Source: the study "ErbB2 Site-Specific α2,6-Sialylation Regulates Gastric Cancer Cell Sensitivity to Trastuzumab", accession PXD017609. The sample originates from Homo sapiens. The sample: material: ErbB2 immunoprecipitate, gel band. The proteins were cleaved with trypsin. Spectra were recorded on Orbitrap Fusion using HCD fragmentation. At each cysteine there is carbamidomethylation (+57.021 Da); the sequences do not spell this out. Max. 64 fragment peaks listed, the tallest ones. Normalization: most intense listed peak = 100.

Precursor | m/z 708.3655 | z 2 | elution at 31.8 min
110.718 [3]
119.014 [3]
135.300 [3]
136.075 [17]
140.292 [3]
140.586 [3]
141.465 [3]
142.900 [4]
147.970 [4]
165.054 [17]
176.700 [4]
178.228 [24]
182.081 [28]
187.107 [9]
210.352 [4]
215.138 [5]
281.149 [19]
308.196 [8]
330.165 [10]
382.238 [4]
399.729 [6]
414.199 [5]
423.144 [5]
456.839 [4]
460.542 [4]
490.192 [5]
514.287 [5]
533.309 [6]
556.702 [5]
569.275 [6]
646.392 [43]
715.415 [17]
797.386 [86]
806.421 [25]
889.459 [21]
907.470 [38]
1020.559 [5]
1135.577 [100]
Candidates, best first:
1. LPQPPICTIDVY: 0.98
Modified residues: only the fixed ones
Chemical formula: C65H102N14O19S
Calculated monoisotopic mass: 1414.7166 Da
Precursor error: -0.1 ppm
Explained intensity: 60%
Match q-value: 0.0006
Observed mass: 1414.716 Da
Fragment matches:
b10 1135.577
b6 646.392
b8 907.470
y1 182.081
b7 806.421
b8-H2O 889.459
y2 281.149
Y immonium 136.075
internal TID 330.165
internal PPI 308.196
b5 533.309
internal PPICT 569.275
b9 1020.559
internal CTID 490.192
internal TI 215.138